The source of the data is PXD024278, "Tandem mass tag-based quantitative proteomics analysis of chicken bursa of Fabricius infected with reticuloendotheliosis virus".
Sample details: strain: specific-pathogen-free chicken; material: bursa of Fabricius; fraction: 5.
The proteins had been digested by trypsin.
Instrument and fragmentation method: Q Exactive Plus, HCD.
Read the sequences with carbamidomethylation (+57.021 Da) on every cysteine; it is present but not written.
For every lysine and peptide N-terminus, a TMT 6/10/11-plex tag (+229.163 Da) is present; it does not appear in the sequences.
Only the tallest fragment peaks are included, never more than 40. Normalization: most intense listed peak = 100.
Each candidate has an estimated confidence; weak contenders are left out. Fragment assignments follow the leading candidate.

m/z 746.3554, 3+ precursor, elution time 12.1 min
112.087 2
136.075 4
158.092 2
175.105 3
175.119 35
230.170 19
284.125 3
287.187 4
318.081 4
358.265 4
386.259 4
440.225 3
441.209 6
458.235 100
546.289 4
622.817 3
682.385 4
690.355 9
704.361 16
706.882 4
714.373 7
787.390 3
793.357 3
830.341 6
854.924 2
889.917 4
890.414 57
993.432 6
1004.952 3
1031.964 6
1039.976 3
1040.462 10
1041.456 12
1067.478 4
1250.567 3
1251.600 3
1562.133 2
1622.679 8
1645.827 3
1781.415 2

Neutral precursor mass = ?
The expression (m/z − 1.00728) × 3 evaluates to 2236.044 Da.

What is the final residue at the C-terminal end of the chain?
Arginine [R].

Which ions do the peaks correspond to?
y1 +R = 175.119, y4 +PAD = 458.235, y7 +PCD = 830.341, y9++ +GK = 622.817, b1 +G = 287.187, b2 +V = 386.259, b3 +C = 546.289, b5 +SC = 793.357, b7 +AE = 993.432, b9++ +GK = 704.361, b12++ +PCD = 890.414, b15++ +PAD = 1031.964, y1-NH3 = 158.092, y4-H2O = 440.225, y4-NH3 = 441.209, a2 = 358.265, int. DPA = 284.125, Imm-R-NH3 = 112.087, whole tag = 230.170

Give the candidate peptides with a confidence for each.
GVCSCAEGKPCDPADR (99%)

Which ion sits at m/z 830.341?
m/z 830.341 corresponds to y7, i.e. the last 7 residues (PCDPADR), charge 1+.

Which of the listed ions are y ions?
y1, y4, y7 and y9.

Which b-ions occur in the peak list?
b1, b2, b3, b5, b7, b9, b12 and b15.